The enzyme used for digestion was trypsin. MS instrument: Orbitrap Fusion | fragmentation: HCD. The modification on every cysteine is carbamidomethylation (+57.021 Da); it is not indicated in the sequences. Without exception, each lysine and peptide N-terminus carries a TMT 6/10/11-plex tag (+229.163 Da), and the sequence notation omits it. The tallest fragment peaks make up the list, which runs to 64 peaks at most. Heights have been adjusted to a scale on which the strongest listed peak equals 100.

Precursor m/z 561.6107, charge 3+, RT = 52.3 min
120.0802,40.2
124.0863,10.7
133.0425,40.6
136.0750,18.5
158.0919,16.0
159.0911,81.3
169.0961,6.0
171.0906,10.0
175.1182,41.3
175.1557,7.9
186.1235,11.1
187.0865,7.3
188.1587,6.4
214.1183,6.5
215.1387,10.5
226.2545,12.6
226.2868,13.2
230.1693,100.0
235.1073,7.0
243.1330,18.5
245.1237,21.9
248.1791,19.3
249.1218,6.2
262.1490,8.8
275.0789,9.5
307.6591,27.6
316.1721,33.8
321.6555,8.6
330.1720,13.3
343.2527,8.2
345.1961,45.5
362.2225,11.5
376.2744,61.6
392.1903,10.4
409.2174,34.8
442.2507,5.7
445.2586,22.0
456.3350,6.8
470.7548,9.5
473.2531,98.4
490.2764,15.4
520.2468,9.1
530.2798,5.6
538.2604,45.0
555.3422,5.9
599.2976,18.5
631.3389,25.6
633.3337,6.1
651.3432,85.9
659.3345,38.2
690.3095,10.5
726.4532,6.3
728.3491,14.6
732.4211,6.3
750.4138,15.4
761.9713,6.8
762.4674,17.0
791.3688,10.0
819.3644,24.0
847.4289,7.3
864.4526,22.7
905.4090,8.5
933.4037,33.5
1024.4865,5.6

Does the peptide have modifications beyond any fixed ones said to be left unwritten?
No, none to report.

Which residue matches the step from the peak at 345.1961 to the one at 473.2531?
That is a gap of 128.0570, so it matches glutamine (Q) (residue mass 128.0586).

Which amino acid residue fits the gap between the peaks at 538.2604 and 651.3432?
Peak-to-peak difference 113.0828; matches leucine or isoleucine (L/I), residue mass 113.0841.

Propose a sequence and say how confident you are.
DQWCNVLEFSR
Chance of being right: 0.99

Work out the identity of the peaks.
| m/z | ion |
|---|---|
| 120.0802 | Imm-F |
| 133.0425 | Imm-C(cam) |
| 158.0919 | y1-NH3+ |
| 159.0911 | Imm-W |
| 175.1182 | y1+ |
| 186.1235 | internal NV-CO |
| 214.1183 | internal NV |
| 215.1387 | internal LE-CO |
| 230.1693 | cleaved tag |
| 235.1073 | internal FS |
| 243.1330 | internal LE |
| 245.1237 | y2-NH3+ |
| 262.1490 | y2+ |
| 275.0789 | internal CN |
| 345.1961 | b1+ |
| 392.1903 | y3-NH3+ |
| 409.2174 | y3+ |
| 445.2586 | a2+ |
| 473.2531 | b2+ |
| 520.2468 | y4-H2O+ |
| 538.2604 | y4+ |
| 631.3389 | a3+ |
| 633.3337 | y5-H2O+ |
| 651.3432 | y5+ |
| 659.3345 | b3+ |
| 750.4138 | y6+ |
| 791.3688 | a4+ |
| 819.3644 | b4+ |
| 847.4289 | y7-NH3+ |
| 864.4526 | y7+ |
| 905.4090 | a5+ |
| 933.4037 | b5+ |
| 1024.4865 | y8+ |